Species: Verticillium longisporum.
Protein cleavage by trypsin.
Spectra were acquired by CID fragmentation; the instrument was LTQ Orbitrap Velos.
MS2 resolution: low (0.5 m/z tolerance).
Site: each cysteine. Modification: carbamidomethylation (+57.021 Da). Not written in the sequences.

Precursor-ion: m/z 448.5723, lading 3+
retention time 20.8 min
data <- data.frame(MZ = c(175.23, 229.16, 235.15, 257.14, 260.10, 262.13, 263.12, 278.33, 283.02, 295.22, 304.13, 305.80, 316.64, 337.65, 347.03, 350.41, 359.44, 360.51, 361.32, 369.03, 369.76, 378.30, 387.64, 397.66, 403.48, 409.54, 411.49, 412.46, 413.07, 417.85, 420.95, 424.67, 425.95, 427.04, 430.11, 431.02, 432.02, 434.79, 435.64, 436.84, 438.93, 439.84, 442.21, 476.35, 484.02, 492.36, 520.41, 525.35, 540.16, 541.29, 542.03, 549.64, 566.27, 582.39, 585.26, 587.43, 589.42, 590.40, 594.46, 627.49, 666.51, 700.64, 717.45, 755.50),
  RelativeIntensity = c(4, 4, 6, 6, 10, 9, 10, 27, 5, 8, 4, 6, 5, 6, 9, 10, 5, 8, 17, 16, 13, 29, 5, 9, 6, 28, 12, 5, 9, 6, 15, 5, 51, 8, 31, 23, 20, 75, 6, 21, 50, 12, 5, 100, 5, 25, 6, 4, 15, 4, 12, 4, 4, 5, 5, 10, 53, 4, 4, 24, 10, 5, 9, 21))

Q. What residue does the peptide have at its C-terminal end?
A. R, that is, arginine.

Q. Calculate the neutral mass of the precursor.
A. 1342.695 Da, from (m/z − 1.00728) × 3.

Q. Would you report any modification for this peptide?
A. No, nothing to report.

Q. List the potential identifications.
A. GLRNGEQLDVSR
Reliability: very high
Not ruled out: none close

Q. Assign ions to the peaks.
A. 175.23 [y1], 262.13 [y2], 361.32 [y3], 476.35 [y4], 589.42 [y5], 295.22 [y5 2+], 717.45 [y6], 359.44 [y6 2+], 587.43 [y10 2+], 627.49 [b6], 755.50 [b7], 378.30 [b7 2+], 434.79 [b8 2+], 492.36 [b9 2+], 542.03 [b10 2+], 350.41 [y6-H2O 2+], 425.95 [b8-H2O 2+], 590.40 [y5 M+1]